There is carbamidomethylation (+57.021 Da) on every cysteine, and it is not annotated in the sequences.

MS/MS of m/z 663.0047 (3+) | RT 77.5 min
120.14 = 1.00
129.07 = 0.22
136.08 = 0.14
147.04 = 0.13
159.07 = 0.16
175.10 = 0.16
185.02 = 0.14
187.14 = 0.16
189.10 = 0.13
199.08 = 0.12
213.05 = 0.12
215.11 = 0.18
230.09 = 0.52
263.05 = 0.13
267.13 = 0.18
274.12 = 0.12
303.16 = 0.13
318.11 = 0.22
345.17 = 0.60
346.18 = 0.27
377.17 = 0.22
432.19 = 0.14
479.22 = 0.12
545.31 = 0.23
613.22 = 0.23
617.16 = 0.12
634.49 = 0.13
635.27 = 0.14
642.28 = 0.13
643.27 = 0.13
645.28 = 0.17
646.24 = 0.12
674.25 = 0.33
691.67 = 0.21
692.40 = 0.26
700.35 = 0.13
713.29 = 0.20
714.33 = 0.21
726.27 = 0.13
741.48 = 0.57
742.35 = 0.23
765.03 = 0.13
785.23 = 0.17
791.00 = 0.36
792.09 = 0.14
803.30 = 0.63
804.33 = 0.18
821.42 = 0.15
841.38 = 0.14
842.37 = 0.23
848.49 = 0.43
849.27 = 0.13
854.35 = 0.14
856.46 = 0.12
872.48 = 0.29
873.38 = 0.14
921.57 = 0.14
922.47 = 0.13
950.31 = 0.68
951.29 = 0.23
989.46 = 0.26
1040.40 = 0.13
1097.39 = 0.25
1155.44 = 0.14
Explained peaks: y1 +R at 175.10; y4 +YQF at 613.22; y5 +I at 726.27; y6 +K at 854.35; y8 +AD at 1040.40; y9 +D at 1155.44; y10(2+) +L at 635.27; y12(2+) +VN at 741.48; y13(2+) +V at 791.00; y14(2+) +D at 848.49; y3-H2O at 432.19; b3-H2O at 274.12; imm F at 120.14; imm Y at 136.08
Shortlist:
  GSFDVVNLDADKIYQFR - high
Monoisotopic mass: 1985.9847 Da
Intensity explained: 27%
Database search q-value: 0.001
Precursor neutral mass: 1985.992 Da
Order not shown by the fragments: G1-F3, V6-N7, A10-D11, Y14-F16

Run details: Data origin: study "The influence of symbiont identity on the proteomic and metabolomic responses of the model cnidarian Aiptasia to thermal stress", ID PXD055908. Source organism: Exaiptasia diaphana. Conditions of this sample: material: host tissue fraction (symbionts removed). Peptides were generated by digestion with trypsin. The mass spectrometer used was Orbitrap Fusion Lumos, with HCD as the fragmentation method. Fragments were measured at unit resolution, so match them within 0.5 m/z.